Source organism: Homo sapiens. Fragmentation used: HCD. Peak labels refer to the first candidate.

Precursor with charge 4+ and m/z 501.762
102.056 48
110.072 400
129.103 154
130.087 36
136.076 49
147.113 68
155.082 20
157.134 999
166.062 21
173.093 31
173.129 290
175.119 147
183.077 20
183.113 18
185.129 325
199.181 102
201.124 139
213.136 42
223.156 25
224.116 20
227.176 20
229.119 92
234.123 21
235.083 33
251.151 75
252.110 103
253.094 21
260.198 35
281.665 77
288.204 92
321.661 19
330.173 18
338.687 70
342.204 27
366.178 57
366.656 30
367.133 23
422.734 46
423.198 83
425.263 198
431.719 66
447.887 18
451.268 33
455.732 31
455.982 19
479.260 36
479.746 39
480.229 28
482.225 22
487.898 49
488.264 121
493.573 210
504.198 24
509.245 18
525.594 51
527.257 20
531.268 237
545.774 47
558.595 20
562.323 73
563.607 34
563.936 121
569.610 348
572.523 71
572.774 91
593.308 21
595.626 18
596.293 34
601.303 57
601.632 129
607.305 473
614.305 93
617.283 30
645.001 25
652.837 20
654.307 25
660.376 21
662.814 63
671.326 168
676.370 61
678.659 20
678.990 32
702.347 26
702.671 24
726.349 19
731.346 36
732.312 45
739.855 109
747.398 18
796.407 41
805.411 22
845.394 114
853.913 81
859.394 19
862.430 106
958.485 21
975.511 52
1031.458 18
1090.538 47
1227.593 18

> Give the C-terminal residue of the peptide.
Residue: arginine (R).

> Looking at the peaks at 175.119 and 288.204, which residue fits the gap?
The gap equals 113.085 and corresponds to leucine or isoleucine (L/I), which has a residue mass of 113.084.

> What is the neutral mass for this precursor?
M = (m/z − 1.00728) × 4 = 2003.019 Da.

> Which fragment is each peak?
ion	m/z
imm E	102.056
imm H	110.072
a2	157.134
y1	175.119
b2	185.129
int LI-CO	199.181
int ID-CO	201.124
y3++	213.136
int LH-CO	223.156
int HN-CO	224.116
int LI	227.176
int ID	229.119
int LH	251.151
int HN	252.110
int HD	253.094
y4++	281.665
y2	288.204
y5-NH3++	330.173
y5++	338.687
int LID	342.204
int DLH	366.178
int HDLG	423.198
y3	425.263
y7++	431.719
y11+++	447.887
y15++++	455.732
y15++++ isotope	455.982
y8-H2O++	479.260
y8-NH3++	479.746
y8++	488.264
y12+++	493.573
int HNHD	504.198
b14+++	527.257
y13+++	531.268
y9++	545.774
y4	562.323
y14+++	569.610
y15+++	607.305
y10++	614.305
y16+++	645.001
y11-NH3++	662.814
y11++	671.326
y5	676.370
y12-NH3++	731.346
y12++	739.855
y6	805.411
y14++	853.913
y7	862.430
y8-NH3	958.485
y8	975.511
y9	1090.538
y10	1227.593

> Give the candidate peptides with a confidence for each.
* ALIDLHNHDLGENHHLR (very high)